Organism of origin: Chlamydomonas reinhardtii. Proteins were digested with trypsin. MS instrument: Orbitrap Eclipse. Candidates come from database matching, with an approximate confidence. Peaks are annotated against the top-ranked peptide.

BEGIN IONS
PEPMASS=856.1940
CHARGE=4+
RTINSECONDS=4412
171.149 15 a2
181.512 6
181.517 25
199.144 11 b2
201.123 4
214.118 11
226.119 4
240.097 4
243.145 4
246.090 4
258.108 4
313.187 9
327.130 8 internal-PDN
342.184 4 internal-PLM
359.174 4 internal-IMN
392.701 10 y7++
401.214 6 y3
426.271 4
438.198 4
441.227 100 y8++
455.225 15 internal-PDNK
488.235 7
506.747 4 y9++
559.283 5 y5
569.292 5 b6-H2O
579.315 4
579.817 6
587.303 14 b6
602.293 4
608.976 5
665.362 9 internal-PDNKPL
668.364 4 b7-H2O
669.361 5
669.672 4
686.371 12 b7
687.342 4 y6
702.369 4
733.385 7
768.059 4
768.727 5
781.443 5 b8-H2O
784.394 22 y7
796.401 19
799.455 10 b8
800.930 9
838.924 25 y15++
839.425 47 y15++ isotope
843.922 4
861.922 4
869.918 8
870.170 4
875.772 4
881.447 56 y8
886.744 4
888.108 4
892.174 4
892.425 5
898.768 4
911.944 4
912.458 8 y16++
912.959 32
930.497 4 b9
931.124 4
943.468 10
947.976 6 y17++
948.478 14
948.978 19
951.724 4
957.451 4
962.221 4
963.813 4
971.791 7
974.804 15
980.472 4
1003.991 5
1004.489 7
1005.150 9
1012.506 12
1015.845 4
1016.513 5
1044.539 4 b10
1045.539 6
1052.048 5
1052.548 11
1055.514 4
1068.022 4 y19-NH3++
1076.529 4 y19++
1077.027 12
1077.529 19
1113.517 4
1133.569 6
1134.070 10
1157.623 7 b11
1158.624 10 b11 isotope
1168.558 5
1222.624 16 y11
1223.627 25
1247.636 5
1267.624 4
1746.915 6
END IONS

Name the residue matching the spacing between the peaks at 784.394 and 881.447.
Delta = 97.053; match: proline (P) (residue mass 97.053).

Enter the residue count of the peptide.
Residue count: 31.

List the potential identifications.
{"VVTESAVIMNLLEQAFPDNKPLMPPQGTPER": "secure, 99%"}

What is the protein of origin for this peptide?
Glutathione S-transferase (CHLRE_01g044700v5, A0A2K3E7M3), residues 145 to 175.

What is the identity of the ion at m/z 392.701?
m/z 392.701 represents y7++, namely the last 7 residues (PQGTPER), charge 2+.